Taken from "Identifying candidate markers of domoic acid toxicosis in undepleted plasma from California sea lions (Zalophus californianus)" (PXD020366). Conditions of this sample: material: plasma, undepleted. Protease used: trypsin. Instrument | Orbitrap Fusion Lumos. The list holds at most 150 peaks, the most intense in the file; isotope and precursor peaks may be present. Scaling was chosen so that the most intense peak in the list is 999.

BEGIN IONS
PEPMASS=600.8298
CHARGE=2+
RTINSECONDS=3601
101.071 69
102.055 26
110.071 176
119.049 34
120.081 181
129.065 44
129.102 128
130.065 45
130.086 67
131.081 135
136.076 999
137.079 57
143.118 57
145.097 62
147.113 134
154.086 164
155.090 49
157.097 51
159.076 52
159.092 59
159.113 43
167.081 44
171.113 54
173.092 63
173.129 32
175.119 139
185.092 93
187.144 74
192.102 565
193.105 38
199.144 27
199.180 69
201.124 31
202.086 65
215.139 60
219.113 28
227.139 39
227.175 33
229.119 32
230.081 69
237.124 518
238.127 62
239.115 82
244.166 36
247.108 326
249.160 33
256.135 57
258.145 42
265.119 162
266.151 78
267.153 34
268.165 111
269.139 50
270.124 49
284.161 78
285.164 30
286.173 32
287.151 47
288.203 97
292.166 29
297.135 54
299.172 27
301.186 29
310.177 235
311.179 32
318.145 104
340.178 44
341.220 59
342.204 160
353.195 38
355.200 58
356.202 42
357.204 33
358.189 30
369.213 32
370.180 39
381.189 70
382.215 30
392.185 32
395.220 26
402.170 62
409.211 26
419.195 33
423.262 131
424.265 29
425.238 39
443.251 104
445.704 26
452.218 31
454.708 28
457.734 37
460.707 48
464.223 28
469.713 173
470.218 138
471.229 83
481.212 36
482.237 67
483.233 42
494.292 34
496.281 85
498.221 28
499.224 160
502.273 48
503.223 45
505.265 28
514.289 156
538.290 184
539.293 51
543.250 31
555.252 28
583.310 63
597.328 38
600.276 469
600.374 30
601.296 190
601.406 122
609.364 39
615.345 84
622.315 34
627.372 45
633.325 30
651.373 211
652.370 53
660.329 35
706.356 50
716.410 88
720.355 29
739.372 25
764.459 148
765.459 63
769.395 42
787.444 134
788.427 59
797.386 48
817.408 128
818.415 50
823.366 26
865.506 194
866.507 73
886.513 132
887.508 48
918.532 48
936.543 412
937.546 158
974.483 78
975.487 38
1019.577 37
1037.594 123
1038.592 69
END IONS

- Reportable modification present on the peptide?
  No, nothing to report.

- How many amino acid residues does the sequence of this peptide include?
  10 residues in total.

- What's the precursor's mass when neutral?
  From (m/z − 1.00728) × 2 we get 1199.645 Da.

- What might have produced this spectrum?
  YTATLLDIYK
Assignment confidence: 99%
Could also be: none

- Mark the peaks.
  * 136.076 = immonium Y
* 237.124 = a2
* 936.543 = y8
* 247.108 = b2-18
* 310.177 = y2
* 651.373 = y5
* 865.506 = y7
* 538.290 = y4
* 265.119 = b2
* 342.204 = LLD internal
* 937.546 = y8+i
* 764.459 = y6
* 147.113 = y1
* 423.262 = y3
* 129.102 = y1-18
* 1037.594 = y9
* 318.145 = b3-18
* 443.251 = TLLD internal
* 866.507 = y7+i
* 1038.592 = y9+i
* 130.086 = y1-17
* 765.459 = y6+i
* 238.127 = a2+i
* 137.079 = immonium Y+i
* 652.370 = y5+i
* 539.293 = y4+i
* 918.532 = y8-18
* 1019.577 = y9-18
* 419.195 = b4-18
* 392.185 = DIY internal
* 311.179 = y2+i
* 424.265 = y3+i
* 292.166 = y2-18
* 505.265 = LDIY internal

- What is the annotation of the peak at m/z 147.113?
  mz=147.113; ion=y1; description=the last residue (K), charge 1+

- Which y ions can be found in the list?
  y1, y2, y3, y4, y5, y6, y7, y8 and y9.

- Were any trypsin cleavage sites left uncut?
  No.

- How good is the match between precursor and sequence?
  The error is +1.0 ppm, given a calculated m/z of 600.8292.